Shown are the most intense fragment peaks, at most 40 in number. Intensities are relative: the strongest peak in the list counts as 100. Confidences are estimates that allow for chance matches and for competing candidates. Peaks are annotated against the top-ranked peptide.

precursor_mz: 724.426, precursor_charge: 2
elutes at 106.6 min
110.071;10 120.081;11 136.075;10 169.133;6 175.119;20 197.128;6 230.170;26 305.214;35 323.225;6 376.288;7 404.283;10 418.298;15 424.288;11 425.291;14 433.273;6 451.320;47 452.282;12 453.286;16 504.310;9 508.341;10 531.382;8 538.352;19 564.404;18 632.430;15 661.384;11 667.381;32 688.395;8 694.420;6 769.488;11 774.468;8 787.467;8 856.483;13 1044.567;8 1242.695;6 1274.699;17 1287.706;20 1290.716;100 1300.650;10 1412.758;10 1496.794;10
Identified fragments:
* 175.119 = y1
* 305.214 = cleaved tag
* 376.288 = a1
* 404.283 = b1
* 661.384 = b3
* 774.468 = b4
* 787.467 = y7
* 1044.567 = y9
Hits:
1. [TMTpro]-VQELVSALER (90%)
PTMs: a TMTpro tag on the N-terminus
Chemical formula: C57[13C]7H111N15[15N]2O20
Monoisotopic mass: 1446.8367 Da
Share of listed intensity explained: 17%
Bond coverage: 4 of 9
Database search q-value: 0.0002
Organism: Mus musculus
Measured neutral mass: 1446.837 Da
Order not fixed by the main ion series: Q2-E3, V5-E9

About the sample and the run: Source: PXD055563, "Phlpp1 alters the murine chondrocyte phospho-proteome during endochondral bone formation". Source species: Mus musculus. Sample conditions: material: chondrocytes; extract: total protein (unenriched); fraction: 07. Enzymatic digestion was performed using trypsin. Spectra from Orbitrap Fusion Lumos.